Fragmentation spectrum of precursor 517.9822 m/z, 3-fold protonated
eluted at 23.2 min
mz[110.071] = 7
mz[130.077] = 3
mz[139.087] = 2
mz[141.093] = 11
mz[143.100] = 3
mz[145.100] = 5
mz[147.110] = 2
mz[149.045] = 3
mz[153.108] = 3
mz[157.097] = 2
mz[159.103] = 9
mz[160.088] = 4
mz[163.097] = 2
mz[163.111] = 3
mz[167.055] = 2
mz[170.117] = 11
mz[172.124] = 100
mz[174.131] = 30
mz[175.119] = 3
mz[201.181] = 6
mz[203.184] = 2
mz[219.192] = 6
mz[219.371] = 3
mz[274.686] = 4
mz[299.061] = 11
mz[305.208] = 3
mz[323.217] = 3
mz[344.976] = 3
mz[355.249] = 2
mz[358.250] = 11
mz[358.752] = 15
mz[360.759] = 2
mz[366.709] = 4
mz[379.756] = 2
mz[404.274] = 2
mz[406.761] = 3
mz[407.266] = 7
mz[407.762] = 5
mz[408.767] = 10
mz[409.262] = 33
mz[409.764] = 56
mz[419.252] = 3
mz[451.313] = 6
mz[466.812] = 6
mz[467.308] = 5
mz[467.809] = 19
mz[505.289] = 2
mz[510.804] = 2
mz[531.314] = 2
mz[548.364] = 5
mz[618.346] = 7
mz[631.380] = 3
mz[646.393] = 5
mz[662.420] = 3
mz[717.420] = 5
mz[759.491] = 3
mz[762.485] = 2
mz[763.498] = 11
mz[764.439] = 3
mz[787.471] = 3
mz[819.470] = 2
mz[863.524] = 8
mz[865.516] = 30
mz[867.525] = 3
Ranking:
- [iTRAQ8plex]-NAQVVTSPK[iTRAQ8plex]: probable
PTMs: an iTRAQ 8-plex tag on the N-terminus and an iTRAQ 8-plex tag on K9; Monoisotopic mass: 1550.9242 Da; Error: +0.4 ppm; Bonds covered: 5 of 8; Source protein: CMP-sialic acid transporter 1 (C7M84_000040, A0A3R7PSH5); Residues: 170-178; Taxon: Penaeus vannamei; Order not shown by the fragments: A2-Q3, V5-S7
Marked peaks: 618.346 = b3; 451.313 = y1; 548.364 = y2; 717.420 = b4; 274.686 = y2(2+); 305.208 = cleaved tag; 419.252 = b1

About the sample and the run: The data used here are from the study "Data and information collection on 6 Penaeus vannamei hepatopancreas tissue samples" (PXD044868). Source organism: Penaeus vannamei. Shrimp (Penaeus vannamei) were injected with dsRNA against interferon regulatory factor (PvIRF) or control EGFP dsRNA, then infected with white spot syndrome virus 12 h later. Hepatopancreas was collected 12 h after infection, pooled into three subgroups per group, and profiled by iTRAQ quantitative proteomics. Experimental condition: material: hepatopancreas; treatment: white spot syndrome virus infection; time: 12 h post infection. Protease: trypsin. Acquired on Q Exactive HF.